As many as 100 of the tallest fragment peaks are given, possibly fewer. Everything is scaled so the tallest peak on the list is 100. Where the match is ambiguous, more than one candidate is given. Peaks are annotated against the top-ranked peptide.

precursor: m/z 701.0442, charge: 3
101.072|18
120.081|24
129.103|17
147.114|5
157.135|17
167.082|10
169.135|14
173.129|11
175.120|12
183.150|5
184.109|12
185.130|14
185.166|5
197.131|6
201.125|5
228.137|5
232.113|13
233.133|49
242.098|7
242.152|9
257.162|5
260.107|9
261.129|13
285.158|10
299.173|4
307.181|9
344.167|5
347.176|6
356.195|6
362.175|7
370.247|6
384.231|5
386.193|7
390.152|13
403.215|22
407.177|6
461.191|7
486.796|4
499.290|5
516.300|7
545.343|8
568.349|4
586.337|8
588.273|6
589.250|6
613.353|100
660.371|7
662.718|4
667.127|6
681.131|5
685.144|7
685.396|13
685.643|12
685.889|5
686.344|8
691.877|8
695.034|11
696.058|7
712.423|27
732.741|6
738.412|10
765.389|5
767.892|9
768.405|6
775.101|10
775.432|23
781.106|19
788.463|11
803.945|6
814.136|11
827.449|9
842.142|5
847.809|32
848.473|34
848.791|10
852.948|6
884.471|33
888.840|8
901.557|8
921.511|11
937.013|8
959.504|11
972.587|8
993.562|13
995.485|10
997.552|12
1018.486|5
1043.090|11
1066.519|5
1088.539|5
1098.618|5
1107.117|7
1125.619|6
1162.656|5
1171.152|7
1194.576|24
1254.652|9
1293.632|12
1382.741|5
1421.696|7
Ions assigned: 101.072 a1, 120.081 Imm-F, 175.120 y1, 232.113 a2, 242.098 b2-H2O, 260.107 b2, 307.181 y5++, 347.176 internal-FAQ, 370.247 internal-QLK, 386.193 y3-NH3, 390.152 b3-NH3, 403.215 y3, 407.177 b3, 461.191 b4-NH3, 499.290 internal-QLKE, 516.300 y4, 589.250 b5-NH3, 613.353 y5, 686.344 b12-H2O++, 691.877 y12++, 695.034 prec-H2O+++, 712.423 y6, 803.945 y14-NH3++, 827.449 y7, 884.471 y8, 921.511 y16++, 997.552 y9, 1125.619 y10, 1254.652 y11, 1382.741 y12
Putative peptide: QMFAQLKEQLGDVPLPMR - 99%
Mods: none
Formula: C93H153N25O26S2
Precursor error: +11.8 ppm
Bond coverage: 13 of 17
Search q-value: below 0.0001
Source protein: Alkylhydroperoxidase AhpD core domain protein (DEACI_0535, A0A8S0VW17)
Order not shown by the fragments: Q1-M2, A4-L6, P16-M17
Probable co-eluting peptide: LAGGVAVIQVGAATETEMKEK [z=3] - 147.114 y1, 185.130 b2, 242.152 b3, 299.173 b4, 568.349 b7, 765.389 y6, 1066.519 y9, 1194.576 y11, 1421.696 y13

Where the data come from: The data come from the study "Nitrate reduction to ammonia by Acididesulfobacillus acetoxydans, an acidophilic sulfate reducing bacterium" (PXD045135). Organism(s): Acididesulfobacillus acetoxydans. Sample conditions: strain: DSM 29876; material: cells; medium: anoxic basal medium with glycerol and yeast extract; time: mid-exponential phase; treatment: nitrate as electron acceptor (20 mM nitrate). Digestion protease: trypsin. Spectra were acquired by HCD fragmentation; the instrument was Orbitrap Exploris 480.